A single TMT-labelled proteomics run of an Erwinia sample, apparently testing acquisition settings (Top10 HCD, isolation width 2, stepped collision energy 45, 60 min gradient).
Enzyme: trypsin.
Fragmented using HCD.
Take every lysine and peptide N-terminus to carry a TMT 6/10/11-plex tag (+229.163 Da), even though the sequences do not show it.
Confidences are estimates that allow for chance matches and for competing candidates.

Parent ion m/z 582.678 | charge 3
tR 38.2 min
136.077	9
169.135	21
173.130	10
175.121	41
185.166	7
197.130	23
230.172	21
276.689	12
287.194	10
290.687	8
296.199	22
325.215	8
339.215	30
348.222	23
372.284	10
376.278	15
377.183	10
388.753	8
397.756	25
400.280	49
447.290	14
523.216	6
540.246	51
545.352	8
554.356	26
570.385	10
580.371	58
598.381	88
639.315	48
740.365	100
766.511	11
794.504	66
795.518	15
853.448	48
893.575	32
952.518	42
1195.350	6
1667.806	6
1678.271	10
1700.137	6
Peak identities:
175.12,y1 +R
377.18,y3 +SD
540.25,y4 +Y
639.32,y5 +V
740.37,y6 +T
853.45,y7 +I
952.52,y8 +V
287.19,b1 +G
400.28,b2 +L
598.38,b4 +PT
794.50,b6 +PV
893.58,b7 +V
523.22,y4-NH3
580.37,b4-H2O
372.28,a2
570.39,a4
766.51,a6
169.14,int. PV-CO
197.13,int. PV
296.20,int. PVV
136.08,imm(Y)
230.17,whole tag
Interpretation: GLPTPVVITVYSDR
Chance of being right: 0.99
Modifications: only the fixed ones | Formula: C77[13C]4H133N18[15N]O23 | Backbone bonds with an ion: 10 of 13 | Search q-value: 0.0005